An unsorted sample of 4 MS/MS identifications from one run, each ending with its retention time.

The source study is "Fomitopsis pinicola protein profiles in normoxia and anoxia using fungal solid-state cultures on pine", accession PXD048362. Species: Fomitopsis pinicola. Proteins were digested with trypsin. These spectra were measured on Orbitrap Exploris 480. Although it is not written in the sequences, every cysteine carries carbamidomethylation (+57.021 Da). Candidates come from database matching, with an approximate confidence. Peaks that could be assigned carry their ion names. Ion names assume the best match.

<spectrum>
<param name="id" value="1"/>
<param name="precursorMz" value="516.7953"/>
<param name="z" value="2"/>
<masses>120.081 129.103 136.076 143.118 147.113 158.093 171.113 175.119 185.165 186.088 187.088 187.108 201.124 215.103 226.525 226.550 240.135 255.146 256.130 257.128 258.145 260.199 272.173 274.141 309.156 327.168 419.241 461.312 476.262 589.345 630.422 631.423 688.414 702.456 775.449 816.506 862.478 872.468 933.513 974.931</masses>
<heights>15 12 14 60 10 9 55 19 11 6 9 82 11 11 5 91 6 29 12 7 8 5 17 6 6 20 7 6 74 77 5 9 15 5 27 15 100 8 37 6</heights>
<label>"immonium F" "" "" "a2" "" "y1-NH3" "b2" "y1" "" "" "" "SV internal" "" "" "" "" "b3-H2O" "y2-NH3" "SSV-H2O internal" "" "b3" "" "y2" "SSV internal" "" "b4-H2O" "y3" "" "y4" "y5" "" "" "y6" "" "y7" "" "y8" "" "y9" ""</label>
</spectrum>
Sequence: VASSVLGFPR, 99%
Elution time: 53.4 minutes

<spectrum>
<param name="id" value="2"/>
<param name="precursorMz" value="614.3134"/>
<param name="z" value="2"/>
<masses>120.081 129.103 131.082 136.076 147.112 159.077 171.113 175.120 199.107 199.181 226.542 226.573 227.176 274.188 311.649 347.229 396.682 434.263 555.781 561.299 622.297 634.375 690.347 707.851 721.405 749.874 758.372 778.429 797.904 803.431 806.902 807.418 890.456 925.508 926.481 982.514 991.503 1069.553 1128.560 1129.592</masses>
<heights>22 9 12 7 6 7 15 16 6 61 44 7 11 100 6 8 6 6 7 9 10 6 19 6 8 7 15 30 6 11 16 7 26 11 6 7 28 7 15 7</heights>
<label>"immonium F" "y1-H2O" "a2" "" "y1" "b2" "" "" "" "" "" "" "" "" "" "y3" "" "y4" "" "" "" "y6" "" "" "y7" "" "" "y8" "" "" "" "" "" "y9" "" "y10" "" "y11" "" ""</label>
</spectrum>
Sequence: ASSGFGSSLSTVK, 99%
Likely also present: LIPTGTQHTSIETADVR (3+, m/z 613.66): 175.120 = y1; 227.176 = b2; 274.188 = y2; 561.299 = y5; 890.456 = y8; 991.503 = y9; 1128.560 = y10
Elution time: 34.8 minutes

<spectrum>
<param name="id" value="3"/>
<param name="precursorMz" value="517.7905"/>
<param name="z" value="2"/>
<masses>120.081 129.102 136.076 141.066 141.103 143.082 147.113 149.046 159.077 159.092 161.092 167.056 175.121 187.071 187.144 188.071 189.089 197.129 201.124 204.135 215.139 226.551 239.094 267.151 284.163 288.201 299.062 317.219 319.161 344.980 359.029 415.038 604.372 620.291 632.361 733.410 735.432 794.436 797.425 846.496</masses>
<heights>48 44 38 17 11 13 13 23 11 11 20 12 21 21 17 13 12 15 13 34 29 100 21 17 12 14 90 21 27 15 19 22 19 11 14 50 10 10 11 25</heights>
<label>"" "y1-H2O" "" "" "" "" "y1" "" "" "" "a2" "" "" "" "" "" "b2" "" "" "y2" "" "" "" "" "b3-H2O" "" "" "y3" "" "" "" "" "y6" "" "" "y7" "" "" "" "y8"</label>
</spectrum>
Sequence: STLESTVLGK, 99%
Elution time: 42.1 minutes

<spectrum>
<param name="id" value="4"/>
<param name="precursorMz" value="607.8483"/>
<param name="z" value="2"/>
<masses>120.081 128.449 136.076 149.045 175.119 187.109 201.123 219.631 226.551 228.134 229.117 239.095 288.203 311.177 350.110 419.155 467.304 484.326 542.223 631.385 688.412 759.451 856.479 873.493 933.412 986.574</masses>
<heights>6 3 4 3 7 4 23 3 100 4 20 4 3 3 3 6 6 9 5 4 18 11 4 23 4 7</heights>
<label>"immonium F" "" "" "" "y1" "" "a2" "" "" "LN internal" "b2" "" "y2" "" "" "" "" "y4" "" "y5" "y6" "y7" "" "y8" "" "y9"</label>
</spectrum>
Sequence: DLLNAGFPVLR, 99%
Elution time: 88.6 minutes